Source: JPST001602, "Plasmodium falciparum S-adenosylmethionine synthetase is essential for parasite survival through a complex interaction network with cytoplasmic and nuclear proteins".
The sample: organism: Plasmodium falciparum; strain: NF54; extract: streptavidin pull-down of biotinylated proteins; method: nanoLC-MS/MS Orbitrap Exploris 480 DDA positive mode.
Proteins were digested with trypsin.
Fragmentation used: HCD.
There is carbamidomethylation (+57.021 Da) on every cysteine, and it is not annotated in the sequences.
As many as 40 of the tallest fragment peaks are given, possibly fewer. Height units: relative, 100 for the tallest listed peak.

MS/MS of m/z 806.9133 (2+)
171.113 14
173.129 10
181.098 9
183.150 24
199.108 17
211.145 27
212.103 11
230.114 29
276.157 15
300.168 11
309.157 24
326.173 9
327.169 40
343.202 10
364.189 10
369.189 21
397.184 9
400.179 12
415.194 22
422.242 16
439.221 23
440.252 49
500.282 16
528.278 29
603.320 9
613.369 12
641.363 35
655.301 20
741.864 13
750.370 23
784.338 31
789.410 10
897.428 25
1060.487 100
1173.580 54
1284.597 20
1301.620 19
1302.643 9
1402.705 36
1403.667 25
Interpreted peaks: 276.16 = y2; 439.22 = y3; 655.30 = y5; 784.34 = y6; 897.43 = y7; 1060.49 = y8; 1173.58 = y9; 1301.62 = y10; 750.37 = y12^2; 211.15 = b2; 440.25 = b4; 1284.60 = y10-NH3; 741.86 = y12-NH3^2; 422.24 = b4-H2O; 183.15 = a2; 171.11 = PT-CO internal; 181.10 = PT-H2O internal; 199.11 = PT internal; 212.10 = TQ-H2O internal; 230.11 = TQ internal; 309.16 = PTQ-H2O internal; 327.17 = PTQ internal; 343.20 = TQI internal; 603.32 = PTQIY internal
Best hit: LPTQIYIESEYEK - 99%
Mods: none; Elemental formula: C74H113N15O25; Theoretical neutral mass: 1611.8032 Da; Share of listed intensity explained: 69%; Bond coverage: 10 of 12; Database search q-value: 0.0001; Residues whose order the peaks leave open: S9-E10, E12-K13